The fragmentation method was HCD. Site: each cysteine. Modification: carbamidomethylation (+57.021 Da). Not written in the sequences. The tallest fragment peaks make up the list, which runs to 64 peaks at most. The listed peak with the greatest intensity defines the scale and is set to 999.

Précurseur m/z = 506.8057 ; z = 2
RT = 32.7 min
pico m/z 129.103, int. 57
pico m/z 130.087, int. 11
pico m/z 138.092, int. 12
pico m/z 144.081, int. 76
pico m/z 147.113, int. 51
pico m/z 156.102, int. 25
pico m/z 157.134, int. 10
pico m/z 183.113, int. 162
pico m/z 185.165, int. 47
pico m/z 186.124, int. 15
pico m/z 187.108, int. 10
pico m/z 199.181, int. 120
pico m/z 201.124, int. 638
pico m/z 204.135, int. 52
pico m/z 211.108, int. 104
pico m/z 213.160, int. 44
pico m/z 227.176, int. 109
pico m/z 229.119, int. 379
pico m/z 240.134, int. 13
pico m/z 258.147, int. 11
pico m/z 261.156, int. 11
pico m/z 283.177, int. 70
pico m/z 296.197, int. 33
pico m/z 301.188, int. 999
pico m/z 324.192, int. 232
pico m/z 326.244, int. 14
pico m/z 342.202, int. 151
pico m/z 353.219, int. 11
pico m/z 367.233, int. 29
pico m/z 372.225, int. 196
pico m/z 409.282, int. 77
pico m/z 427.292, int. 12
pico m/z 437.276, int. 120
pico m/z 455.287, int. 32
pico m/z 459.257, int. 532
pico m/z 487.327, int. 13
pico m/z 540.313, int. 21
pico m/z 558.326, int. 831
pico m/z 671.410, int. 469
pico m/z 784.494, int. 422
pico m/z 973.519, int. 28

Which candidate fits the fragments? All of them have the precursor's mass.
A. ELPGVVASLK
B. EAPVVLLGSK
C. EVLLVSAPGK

Option C.

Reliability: 99%
Identified fragments: y3 (301.188), y6 (558.326), a2 (201.124), y5 (459.257), y7 (671.410), y8 (784.494), b2 (229.119), b3-H2O (324.192), y4 (372.225), b3 (342.202), b4-H2O (437.276), int LL-CO (199.181), int LL (227.176), b2-H2O (211.108), y3-H2O (283.177), y1-H2O (129.103), y2 (204.135), y1 (147.113), int VL-CO (185.165), int VL (213.160), b4 (455.287), y6-H2O (540.313), y2-H2O (186.124), int VLL (326.244), int VSA-H2O (240.134), a4 (427.292), y1-NH3 (130.087), int VSA (258.147), y2-NH3 (187.108)